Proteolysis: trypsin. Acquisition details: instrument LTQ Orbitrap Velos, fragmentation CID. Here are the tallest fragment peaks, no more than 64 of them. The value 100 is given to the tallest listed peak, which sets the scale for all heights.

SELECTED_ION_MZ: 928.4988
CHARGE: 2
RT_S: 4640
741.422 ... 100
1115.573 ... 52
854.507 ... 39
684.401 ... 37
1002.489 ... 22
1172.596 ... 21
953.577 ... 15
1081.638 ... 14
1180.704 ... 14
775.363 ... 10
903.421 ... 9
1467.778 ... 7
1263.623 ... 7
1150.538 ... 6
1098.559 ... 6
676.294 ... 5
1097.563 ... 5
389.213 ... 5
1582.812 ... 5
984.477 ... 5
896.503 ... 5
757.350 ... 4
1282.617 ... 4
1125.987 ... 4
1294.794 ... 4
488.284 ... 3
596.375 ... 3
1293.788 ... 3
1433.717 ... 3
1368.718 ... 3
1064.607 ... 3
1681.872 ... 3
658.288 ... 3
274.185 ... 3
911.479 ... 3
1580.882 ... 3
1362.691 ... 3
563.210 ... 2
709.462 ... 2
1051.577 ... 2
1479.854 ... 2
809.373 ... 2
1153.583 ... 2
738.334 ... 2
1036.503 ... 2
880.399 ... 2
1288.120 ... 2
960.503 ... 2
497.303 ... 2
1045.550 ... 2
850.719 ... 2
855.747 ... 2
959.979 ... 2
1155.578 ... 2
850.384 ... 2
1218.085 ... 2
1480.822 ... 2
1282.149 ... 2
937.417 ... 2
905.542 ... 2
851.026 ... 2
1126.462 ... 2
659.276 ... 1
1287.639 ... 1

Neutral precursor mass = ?
A neutral mass of 1854.983 Da follows from (m/z − 1.00728) × 2.

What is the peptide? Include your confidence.
  M[Oxidation]QTGEIVQVIGPVVDVR (99%)

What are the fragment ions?
y2 = 274.19, y3 = 389.21, y4 = 488.28, b5 = 563.21, b6-H2O = 658.29, b6-NH3 = 659.28, b6 = 676.29, y6 = 684.40, y7 = 741.42, b7-H2O = 757.35, b7 = 775.36, y8 = 854.51, parent-CH4SO(2+) = 896.50, b8 = 903.42, y9 = 953.58, b9-H2O = 984.48, b9 = 1002.49, b10-CH4SO = 1051.58, y10-NH3 = 1064.61, y10 = 1081.64, b10-H2O = 1097.56, b10-NH3 = 1098.56, b10 = 1115.57, b11-NH3 = 1155.58, b11 = 1172.60, y11 = 1180.70, y12 = 1293.79, y12+i = 1294.79, b13 = 1368.72, b14 = 1467.78, y14 = 1479.85, y15 = 1580.88, b15 = 1582.81, b16 = 1681.87

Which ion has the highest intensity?
The ion observed at m/z 741.422 is y7. It represents the last 7 residues (GPVVDVR), charge 1+.

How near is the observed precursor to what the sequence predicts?
Referenced to the computed m/z of 928.5009, the error is -2.3 ppm.

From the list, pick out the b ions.
b5, b6, b7, b8, b9, b10, b11, b13, b14, b15 and b16.